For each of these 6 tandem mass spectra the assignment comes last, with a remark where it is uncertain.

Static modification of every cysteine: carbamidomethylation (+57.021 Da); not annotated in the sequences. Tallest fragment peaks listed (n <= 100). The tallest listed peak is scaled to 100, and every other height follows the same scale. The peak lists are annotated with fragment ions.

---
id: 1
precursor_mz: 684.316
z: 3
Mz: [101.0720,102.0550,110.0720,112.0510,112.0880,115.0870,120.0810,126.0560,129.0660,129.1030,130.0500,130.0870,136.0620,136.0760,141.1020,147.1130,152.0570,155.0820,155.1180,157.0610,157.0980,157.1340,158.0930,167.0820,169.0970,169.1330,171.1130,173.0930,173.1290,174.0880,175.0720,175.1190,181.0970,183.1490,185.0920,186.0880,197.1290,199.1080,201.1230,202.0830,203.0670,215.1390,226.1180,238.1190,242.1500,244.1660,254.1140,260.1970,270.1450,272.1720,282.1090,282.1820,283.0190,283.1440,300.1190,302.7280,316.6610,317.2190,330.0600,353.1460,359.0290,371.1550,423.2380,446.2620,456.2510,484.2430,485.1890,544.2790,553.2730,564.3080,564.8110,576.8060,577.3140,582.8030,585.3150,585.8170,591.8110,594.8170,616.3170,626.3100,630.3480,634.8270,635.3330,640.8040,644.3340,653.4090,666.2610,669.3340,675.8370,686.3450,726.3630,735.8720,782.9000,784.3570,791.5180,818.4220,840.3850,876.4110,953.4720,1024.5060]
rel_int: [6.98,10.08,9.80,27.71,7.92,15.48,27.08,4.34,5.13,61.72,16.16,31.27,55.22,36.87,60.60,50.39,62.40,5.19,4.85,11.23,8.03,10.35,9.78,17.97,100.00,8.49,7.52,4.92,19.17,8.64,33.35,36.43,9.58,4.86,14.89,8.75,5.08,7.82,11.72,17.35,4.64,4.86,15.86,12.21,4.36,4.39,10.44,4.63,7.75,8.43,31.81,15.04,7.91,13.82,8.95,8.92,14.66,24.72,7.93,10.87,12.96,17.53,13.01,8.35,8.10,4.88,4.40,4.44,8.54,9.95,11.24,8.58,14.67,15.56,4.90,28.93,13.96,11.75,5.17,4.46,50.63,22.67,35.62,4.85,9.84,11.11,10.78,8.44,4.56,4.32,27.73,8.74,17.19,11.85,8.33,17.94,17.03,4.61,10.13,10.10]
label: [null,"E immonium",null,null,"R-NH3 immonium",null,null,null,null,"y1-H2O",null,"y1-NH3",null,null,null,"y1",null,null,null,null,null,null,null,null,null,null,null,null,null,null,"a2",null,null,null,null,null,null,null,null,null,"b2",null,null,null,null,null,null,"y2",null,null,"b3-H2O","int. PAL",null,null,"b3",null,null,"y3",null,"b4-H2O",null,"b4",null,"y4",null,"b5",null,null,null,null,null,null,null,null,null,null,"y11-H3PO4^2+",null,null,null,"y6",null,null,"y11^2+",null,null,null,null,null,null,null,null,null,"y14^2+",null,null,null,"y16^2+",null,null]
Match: DSPALTADERPST[Phospho]PSEGLK
Chance of being right: 0.70
Not ruled out: DSPALTADERPS[Phospho]TPSEGLK (prob. 0.25)

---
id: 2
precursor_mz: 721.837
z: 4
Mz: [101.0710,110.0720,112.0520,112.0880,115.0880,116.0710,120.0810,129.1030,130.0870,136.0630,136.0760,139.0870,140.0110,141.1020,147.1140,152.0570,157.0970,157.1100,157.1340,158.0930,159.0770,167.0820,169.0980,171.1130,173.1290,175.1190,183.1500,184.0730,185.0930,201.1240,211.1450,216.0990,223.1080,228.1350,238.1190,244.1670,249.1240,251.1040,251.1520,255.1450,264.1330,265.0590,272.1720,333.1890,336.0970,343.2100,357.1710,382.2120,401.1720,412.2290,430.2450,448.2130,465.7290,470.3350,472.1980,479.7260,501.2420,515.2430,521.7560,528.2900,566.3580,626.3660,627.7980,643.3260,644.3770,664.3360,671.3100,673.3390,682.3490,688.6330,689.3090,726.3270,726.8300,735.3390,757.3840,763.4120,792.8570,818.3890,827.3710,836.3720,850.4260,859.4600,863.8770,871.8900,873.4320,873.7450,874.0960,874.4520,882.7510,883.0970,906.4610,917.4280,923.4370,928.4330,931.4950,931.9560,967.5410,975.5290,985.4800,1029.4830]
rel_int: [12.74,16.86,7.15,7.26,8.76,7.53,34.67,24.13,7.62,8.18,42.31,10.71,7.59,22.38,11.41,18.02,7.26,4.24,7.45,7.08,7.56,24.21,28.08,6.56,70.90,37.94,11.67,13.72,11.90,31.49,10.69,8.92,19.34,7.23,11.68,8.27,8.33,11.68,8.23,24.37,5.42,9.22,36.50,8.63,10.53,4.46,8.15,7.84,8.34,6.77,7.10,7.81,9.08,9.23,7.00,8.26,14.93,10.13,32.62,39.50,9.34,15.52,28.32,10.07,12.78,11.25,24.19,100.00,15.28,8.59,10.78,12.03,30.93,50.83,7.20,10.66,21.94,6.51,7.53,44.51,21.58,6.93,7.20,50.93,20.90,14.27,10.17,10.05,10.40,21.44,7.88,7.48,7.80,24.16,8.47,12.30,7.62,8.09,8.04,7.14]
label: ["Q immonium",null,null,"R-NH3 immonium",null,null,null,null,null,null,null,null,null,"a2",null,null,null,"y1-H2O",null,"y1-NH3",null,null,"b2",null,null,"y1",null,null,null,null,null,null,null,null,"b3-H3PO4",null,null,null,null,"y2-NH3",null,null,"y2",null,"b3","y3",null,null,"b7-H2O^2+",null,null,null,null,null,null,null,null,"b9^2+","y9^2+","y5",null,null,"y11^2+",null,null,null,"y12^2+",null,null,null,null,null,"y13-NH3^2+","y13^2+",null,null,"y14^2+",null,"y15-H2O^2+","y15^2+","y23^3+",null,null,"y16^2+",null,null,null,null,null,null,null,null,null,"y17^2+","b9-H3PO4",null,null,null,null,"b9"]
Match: APS[Phospho]PERTPLLASDQSPDRENDNAAPR
Chance of being right: 0.85
Not ruled out: APSPERT[Phospho]PLLASDQSPDRENDNAAPR (prob. 0.10)

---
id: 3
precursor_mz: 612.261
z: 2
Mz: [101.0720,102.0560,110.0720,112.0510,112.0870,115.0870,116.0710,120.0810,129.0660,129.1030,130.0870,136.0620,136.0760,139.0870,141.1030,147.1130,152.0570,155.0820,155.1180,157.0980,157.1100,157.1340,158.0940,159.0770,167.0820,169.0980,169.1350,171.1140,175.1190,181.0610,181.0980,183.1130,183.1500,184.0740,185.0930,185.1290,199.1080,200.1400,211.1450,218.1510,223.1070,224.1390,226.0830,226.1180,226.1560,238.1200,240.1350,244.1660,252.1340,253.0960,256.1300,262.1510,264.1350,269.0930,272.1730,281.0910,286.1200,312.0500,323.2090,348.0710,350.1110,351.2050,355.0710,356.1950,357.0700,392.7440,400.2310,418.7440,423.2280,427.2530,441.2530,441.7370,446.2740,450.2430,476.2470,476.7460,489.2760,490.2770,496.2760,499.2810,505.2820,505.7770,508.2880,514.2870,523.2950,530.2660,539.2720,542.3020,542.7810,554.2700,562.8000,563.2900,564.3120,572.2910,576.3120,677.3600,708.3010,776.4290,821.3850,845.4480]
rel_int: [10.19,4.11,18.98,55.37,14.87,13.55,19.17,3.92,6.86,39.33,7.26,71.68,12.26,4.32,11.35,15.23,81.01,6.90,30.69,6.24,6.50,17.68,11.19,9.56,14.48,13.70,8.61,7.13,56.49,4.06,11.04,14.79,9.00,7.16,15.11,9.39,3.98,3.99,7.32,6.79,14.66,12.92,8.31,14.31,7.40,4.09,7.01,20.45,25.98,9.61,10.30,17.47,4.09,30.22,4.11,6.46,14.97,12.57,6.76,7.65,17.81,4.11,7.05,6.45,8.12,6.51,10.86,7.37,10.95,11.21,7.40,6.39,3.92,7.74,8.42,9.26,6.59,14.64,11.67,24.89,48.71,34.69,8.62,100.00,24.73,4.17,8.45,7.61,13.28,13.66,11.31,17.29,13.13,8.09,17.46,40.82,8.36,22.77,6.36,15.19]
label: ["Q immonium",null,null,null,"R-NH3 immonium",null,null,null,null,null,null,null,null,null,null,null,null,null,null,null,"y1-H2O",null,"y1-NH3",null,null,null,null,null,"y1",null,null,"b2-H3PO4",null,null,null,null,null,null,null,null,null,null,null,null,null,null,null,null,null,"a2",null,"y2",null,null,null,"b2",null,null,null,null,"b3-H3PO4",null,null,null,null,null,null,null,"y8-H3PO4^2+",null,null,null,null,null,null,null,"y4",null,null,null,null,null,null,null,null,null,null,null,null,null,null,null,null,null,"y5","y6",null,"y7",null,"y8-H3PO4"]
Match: S[Phospho]LS[Phospho]VTSQVSR
Chance of being right: 0.90

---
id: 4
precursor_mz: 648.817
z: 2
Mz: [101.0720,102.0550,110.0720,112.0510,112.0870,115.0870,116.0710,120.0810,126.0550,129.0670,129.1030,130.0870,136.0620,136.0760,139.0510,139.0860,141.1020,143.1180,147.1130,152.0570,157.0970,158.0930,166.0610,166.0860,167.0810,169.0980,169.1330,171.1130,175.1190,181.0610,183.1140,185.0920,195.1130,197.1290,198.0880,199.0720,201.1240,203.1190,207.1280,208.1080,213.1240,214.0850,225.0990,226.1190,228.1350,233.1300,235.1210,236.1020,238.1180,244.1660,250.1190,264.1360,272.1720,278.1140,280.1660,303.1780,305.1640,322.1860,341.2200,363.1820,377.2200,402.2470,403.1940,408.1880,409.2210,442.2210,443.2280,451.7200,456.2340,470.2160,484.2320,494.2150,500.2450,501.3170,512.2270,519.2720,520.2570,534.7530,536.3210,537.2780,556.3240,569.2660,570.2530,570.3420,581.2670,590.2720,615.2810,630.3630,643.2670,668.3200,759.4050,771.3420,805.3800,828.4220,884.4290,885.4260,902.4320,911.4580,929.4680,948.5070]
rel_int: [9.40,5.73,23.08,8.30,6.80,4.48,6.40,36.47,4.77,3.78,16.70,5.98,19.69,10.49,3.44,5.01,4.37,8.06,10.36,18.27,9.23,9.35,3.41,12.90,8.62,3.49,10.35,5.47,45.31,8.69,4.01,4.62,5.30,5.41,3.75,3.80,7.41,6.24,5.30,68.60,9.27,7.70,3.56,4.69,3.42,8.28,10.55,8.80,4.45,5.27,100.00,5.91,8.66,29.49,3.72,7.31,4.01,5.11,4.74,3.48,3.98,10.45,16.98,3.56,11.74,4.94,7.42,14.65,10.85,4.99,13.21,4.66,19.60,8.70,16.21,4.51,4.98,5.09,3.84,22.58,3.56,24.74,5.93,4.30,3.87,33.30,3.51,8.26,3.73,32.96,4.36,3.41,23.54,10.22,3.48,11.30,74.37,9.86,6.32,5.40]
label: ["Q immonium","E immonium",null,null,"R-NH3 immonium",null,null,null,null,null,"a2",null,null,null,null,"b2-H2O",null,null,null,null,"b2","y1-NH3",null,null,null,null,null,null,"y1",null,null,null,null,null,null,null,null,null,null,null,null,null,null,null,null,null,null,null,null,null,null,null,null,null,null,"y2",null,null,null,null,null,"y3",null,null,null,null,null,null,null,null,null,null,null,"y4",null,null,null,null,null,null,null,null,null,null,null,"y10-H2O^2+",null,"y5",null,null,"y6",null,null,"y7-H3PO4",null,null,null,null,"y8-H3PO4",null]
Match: VGLTS[Phospho]EEVVQR
Chance of being right: 0.60
Not ruled out: VGLT[Phospho]SEEVVQR (prob. 0.25)

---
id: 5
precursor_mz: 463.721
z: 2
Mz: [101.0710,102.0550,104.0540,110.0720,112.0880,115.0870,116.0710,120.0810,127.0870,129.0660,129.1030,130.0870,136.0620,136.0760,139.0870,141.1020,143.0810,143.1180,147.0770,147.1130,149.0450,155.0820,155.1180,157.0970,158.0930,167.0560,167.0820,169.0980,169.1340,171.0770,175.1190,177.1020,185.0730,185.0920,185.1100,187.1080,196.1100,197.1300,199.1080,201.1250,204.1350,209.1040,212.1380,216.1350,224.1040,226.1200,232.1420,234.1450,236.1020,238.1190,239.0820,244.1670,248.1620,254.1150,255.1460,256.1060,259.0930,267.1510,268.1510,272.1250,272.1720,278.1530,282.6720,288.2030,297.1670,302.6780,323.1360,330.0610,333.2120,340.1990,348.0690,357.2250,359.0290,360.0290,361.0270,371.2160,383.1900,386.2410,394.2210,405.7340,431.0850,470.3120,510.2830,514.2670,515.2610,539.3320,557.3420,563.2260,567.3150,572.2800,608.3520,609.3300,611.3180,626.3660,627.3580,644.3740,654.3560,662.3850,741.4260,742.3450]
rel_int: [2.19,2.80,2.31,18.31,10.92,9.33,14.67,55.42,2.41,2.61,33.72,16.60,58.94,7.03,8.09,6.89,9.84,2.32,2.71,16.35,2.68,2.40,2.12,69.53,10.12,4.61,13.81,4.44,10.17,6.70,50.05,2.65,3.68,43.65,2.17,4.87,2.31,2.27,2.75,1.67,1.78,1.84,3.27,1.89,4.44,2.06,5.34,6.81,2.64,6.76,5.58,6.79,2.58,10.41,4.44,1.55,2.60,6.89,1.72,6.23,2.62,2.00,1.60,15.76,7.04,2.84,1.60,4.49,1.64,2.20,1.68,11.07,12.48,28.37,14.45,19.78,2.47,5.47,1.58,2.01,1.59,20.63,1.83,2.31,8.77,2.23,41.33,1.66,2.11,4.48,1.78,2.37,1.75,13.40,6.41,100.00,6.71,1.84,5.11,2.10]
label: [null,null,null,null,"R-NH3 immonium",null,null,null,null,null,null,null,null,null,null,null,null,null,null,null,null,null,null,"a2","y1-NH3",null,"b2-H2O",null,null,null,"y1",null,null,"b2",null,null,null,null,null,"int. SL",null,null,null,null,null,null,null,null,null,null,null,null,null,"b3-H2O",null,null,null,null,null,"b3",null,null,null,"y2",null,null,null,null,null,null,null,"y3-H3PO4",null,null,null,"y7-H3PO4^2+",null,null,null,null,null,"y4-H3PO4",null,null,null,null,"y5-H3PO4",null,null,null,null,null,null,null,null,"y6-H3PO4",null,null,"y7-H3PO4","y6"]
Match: SPSSLS[Phospho]LR
Chance of being right: 0.95

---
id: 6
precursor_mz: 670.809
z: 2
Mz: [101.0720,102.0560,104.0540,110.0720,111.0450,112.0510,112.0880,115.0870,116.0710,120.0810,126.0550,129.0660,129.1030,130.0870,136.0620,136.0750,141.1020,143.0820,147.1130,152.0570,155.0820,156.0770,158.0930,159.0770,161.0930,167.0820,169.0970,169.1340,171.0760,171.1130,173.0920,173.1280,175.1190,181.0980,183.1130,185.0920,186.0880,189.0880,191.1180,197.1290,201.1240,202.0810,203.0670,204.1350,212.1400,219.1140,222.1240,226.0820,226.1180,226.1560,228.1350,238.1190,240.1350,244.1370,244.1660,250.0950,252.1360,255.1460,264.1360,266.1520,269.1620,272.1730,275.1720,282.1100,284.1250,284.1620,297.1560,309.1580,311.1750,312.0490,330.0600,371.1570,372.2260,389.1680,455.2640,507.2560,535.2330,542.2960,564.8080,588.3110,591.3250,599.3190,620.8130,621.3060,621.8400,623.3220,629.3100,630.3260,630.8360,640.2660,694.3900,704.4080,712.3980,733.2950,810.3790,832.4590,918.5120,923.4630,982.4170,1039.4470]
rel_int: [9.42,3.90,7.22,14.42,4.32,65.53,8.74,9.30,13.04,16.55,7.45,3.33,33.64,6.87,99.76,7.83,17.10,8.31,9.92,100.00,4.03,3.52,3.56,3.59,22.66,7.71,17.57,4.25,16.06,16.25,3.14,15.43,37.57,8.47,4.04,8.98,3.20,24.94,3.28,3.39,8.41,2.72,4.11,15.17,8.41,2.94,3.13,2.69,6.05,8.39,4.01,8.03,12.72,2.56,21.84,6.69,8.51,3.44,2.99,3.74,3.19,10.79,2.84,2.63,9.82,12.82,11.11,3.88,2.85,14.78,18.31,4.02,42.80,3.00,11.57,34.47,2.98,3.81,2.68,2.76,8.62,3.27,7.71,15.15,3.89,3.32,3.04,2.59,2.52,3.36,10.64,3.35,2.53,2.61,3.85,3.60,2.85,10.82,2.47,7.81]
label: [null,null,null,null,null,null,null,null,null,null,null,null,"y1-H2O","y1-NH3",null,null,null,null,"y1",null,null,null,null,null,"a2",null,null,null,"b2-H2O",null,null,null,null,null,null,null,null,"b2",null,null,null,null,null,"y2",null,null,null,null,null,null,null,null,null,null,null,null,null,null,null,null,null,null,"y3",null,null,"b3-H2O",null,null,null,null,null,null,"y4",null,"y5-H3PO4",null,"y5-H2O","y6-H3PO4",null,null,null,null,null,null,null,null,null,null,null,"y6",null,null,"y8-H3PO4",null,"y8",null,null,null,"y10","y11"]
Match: TSLGGDGLST[Phospho]PAGK
Chance of being right: 0.95

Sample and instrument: Sampled organism(s): Neurospora crassa. The proteins were cleaved with trypsin. Mass spectrometer used: Q Exactive.